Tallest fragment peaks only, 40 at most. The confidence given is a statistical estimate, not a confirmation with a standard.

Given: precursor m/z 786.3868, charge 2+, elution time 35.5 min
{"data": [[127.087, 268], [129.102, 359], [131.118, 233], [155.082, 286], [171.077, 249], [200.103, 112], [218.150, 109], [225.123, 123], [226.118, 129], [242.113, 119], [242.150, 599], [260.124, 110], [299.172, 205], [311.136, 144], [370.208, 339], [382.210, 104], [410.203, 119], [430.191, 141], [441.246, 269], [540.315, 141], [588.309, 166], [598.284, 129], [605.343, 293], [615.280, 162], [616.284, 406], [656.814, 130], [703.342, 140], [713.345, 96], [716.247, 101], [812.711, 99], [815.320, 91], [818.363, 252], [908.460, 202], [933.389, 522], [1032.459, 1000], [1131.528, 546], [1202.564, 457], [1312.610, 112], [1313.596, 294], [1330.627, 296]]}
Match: LQQAVVDDDANNAKA [very high]
Mods: none; Elemental formula: C64H106N20O26; Monoisotopic mass: 1570.7587 Da; Backbone bonds with an ion: 9 of 14; Protein: CD81 antigen (CD81, P60033); Position in protein: 131-145; Precursor neutral mass: 1570.759 Da; Stretches of unproven order: L1-Q2, A10-A13, K14-A15
Explained peaks:
  218.150 y2
  588.309 y6
  703.342 y7
  818.363 y8
  933.389 y9
  1032.459 y10
  1131.528 y11
  1202.564 y12
  1330.627 y13
  242.150 b2
  370.208 b3
  441.246 b4
  540.315 b5
  1312.610 y13-H2O
  1313.596 y13-NH3
  656.814 y13-H2O(2+)
  225.123 b2-NH3
  200.103 int. QA
  299.172 int. QAV

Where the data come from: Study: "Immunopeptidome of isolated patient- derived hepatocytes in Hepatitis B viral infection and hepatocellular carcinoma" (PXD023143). In terms of species, the sample is from Homo sapiens. Experimental condition: extract: HLA-I bound peptides (immunoprecipitation). Undigested sample; no protease applied. Spectra were recorded on Orbitrap Fusion Lumos using HCD fragmentation.